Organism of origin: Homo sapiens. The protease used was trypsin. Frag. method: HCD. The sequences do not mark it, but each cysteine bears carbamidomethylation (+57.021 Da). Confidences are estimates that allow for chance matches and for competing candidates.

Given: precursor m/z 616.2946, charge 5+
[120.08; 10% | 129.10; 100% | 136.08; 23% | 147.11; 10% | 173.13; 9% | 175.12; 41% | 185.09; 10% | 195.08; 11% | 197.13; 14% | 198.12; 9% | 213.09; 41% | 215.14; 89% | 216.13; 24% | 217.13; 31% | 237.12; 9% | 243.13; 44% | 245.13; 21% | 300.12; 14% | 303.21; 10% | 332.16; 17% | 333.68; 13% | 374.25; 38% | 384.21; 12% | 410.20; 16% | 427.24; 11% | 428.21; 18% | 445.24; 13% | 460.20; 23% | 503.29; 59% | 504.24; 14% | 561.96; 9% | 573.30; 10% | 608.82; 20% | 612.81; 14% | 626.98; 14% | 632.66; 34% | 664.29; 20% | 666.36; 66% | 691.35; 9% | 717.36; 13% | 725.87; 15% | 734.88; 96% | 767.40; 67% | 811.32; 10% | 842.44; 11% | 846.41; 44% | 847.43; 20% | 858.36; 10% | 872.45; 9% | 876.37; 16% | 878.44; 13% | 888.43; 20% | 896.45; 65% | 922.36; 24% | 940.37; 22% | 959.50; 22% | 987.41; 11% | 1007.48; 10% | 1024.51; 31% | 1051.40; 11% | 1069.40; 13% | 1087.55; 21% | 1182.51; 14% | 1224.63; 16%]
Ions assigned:
175.12,y1 +R
303.21,y2 +K
374.25,y3 +A
503.29,y4 +E
666.36,y5 +Y
333.68,y5²⁺
767.40,y6 +T
384.21,y6²⁺
896.45,y7 +E
1024.51,y8 +Q
1224.63,y10 +SL
612.81,y10²⁺
734.88,y12²⁺ +PF
842.44,y14²⁺ +SK
561.96,y14³⁺
632.66,y16³⁺ +PD
243.13,b2 +LE
1182.51,b10
878.44,y7-H2O
1007.48,y8-NH3
504.24,y8-NH3²⁺
725.87,y12-H2O²⁺
215.14,a2
185.09,internal DP-CO
198.12,internal SK-H2O
213.09,internal DP
216.13,internal SK
217.13,internal PF-CO
245.13,internal PF
300.12,internal PDS
332.16,internal PFS
428.21,internal PDSK
445.24,internal PFSL
460.20,internal KDTD
573.30,internal PFSLQ
120.08,immonium F
136.08,immonium Y
Candidate: LEEM[+15.9949]GFKDTDPDSKPFSLQETYEAKR, 0.99
Modified residues: oxidation on M4
Explained intensity: 67%
Order taken from the database: L1-E2, E3-D10, P11-D12, S13-K14, P15-F16, S17-L18